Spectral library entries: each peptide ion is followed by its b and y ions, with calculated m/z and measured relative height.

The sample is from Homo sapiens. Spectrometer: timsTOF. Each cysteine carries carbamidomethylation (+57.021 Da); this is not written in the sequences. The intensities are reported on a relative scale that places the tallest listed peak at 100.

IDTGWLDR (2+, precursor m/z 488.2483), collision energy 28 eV
290.146;26 (y2)
403.230;37 (y3)
573.267;27 (b5)
589.309;19 (y4)
646.331;85 (y5)
747.378;66 (y6)
801.378;14 (b7)
862.405;100 (y7)

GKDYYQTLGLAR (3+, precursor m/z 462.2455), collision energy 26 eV
246.156;16 (y2)
301.151;41 (b3)
359.240;21 (y3)
416.262;84 (y4)
464.214;36 (b4)
529.346;100 (y5)
570.290;49 (b10(2+))
627.277;40 (b5)
630.393;80 (y6)
755.336;15 (b6)
856.384;20 (b7)

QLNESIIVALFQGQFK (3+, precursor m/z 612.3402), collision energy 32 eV
294.181;91 (y2)
469.758;100 (y8(2+))
479.261;32 (y4)
485.235;53 (b4)
607.320;90 (y5)
685.352;35 (b6)
754.388;85 (y6)
867.472;79 (y7)
938.509;43 (y8)
968.541;32 (b9)
1037.578;97 (y9)

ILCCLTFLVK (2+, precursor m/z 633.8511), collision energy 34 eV
227.175;51 (b2)
246.181;40 (y2)
359.265;32 (y3)
387.206;40 (b3)
506.334;100 (y4)
547.237;50 (b4)
607.381;44 (y5)
660.321;25 (b5)
720.465;27 (y6)
880.496;59 (y7)
908.437;29 (b7)
1040.527;24 (y8)
1153.611;61 (y9)

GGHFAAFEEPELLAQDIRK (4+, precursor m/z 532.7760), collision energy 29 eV
252.109;42 (b3)
416.298;96 (y3)
422.256;62 (y7(2+))
470.215;61 (b5)
478.798;56 (y8(2+))
531.325;20 (y4)
541.252;42 (b6)
543.319;38 (y9(2+))
591.846;100 (y10(2+))
656.367;59 (y11(2+))
659.383;57 (y5)
688.320;65 (b7)
720.888;92 (y12(2+))
730.421;77 (y6)
735.357;99 (b14(2+))
817.363;87 (b8)
843.505;33 (y7)
946.405;36 (b9)
956.589;51 (y8)
1085.631;53 (y9)

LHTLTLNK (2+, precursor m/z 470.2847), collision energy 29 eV
251.150;100 (b2)
261.156;37 (y2)
352.198;33 (b3)
374.240;27 (y3)
465.282;20 (b4)
475.287;30 (y4)
566.330;19 (b5)
588.372;42 (y5)
679.414;12 (b6)
689.419;19 (y6)
793.457;40 (b7)
826.478;11 (y7)

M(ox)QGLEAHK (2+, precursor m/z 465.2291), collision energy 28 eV
276.101;88 (b2)
284.172;59 (y2)
333.123;54 (b3)
355.209;94 (y3)
446.207;65 (b4)
484.251;25 (y4)
575.249;68 (b5)
597.336;100 (y5)
654.357;47 (y6)
782.416;44 (y7)
783.345;68 (b7)

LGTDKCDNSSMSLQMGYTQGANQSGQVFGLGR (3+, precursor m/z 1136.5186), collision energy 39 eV
345.224;63 (y3)
402.246;40 (y4)
549.314;43 (y5)
709.860;100 (y14(2+))
769.335;46 (b14(2+))
833.463;34 (y8)
834.855;25 (b15(2+))
870.427;42 (y17(2+))
904.383;34 (b8)
944.897;60 (b17(2+))
991.415;35 (b9)
1056.518;70 (y20(2+))
1087.961;54 (b20(2+))
1244.531;53 (b23(2+))
1380.587;31 (b26(2+))
1418.714;40 (y14)

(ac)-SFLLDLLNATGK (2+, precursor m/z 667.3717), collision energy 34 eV
277.118;33 (b2)
305.182;26 (y3)
376.219;35 (y4)
390.202;66 (b3)
490.262;38 (y5)
503.286;42 (b4)
603.346;100 (y6)
618.313;43 (b5)
716.430;34 (y7)
731.397;40 (b6)
831.457;87 (y8)
844.482;27 (b7)
944.541;40 (y9)
1057.625;54 (y10)

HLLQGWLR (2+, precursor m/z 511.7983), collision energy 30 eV
251.150;32 (b2)
288.203;8 (y2)
364.234;22 (b3)
474.282;13 (y3)
492.293;27 (b4)
531.304;36 (y4)
549.314;12 (b5)
659.362;40 (y5)
735.394;11 (b6)
772.446;100 (y6)
848.478;10 (b7)
885.531;48 (y7)

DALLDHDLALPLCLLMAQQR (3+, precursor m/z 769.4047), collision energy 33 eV
303.178;43 (y2)
373.703;40 (y6(2+))
430.245;23 (y7(2+))
431.236;29 (y3)
482.740;34 (b9(2+))
502.273;51 (y4)
510.260;21 (y8(2+))
539.282;63 (b10(2+))
587.809;39 (b11(2+))
615.328;100 (y10(2+))
633.314;51 (y5)
665.325;25 (b6)
671.870;32 (y11(2+))
724.366;25 (b13(2+))
746.398;67 (y6)
780.908;25 (b14(2+))
859.482;36 (y7)
893.436;23 (b8)
902.970;12 (b16(2+))
938.489;40 (b17(2+))
964.473;33 (b9)
1002.518;26 (b18(2+))
1004.029;36 (y17(2+))
1019.513;47 (y8)
1077.557;42 (b10)
1132.597;28 (y9)
1229.649;16 (y10)
1287.694;14 (b12)
1447.725;25 (b13)
1560.809;13 (b14)

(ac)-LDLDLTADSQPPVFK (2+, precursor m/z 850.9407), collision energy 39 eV
271.129;47 (b2)
294.181;22 (y2)
384.213;25 (b3)
393.250;17 (y3)
490.302;31 (y4)
499.240;62 (b4)
587.355;100 (y5)
612.324;23 (b5)
713.372;13 (b6)
715.414;13 (y6)
784.409;5 (b7)
802.446;36 (y7)
899.436;18 (b8)
917.473;13 (y8)
986.468;7 (b9)
988.510;47 (y9)
1089.557;48 (y10)
1114.526;13 (b10)
1202.642;25 (y11)
1211.579;9 (b11)
1308.632;11 (b12)
1317.668;7 (y12)
1407.700;7 (b13)
1430.753;10 (y13)
1554.769;6 (b14)

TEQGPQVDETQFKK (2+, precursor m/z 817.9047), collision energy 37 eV
275.208;85 (y2)
359.156;72 (b3)
416.178;100 (b4)
422.276;50 (y3)
550.335;36 (y4)
641.289;96 (b6)
651.382;47 (y5)
740.357;32 (b7)
780.425;44 (y6)
855.384;53 (b8)
895.452;96 (y7)
984.427;49 (b9)
994.520;45 (y8)
1122.579;45 (y9)
1219.632;26 (y10)
1276.653;52 (y11)